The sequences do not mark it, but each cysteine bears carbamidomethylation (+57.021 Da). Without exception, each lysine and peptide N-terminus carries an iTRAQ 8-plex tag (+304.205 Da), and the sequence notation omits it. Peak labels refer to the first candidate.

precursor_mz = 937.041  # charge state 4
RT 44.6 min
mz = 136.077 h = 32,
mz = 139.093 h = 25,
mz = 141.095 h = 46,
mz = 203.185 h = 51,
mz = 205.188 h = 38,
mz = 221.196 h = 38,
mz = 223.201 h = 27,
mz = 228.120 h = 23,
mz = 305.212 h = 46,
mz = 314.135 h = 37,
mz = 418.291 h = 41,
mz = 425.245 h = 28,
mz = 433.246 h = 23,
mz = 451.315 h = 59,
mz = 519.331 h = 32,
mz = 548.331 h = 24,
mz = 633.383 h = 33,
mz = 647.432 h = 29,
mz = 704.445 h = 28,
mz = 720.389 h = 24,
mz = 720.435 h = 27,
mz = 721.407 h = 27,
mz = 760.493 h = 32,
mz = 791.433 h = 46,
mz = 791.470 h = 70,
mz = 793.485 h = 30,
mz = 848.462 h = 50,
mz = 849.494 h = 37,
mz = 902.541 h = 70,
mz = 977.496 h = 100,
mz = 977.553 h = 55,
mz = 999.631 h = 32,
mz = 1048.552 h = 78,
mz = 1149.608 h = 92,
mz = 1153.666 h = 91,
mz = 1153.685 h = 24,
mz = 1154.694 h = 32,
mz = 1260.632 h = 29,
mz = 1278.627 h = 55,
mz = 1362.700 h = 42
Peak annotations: 451.32 [y1]; 647.43 [y3]; 704.45 [y4]; 902.54 [y6]; 999.63 [y7]; 1153.69 [y9]; 793.49 [y10²⁺]; 418.29 [b1]; 519.33 [b2]; 633.38 [b3]; 791.47 [b5]; 848.46 [b6]; 977.50 [b7]; 1048.55 [b8]; 1149.61 [b9]; 1278.63 [b10]; 1260.63 [b10-H2O]; 305.21 [tag ion]; 1154.69 [y9 M+1]
Peptide: LTNSAGEATETLNIIVLDKPGPPTGPVK
Confidence in the match: 90%
Elemental formula: C146[13C]21H282N41[15N]3O51; Theoretical neutral mass: 3744.1441 Da; Explained intensity: 55%; Backbone bonds with an ion: 16 of 27; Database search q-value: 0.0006; Protein: Titin (TTN, A0ABI8A553); Residues: 24365-24392; Protein's organism: Felis catus

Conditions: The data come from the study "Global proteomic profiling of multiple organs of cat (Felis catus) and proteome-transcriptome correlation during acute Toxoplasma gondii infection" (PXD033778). The sample is from Felis catus. Sample details: time: 7 days post-infection. The digesting enzyme was trypsin. MS instrument: TripleTOF 5600.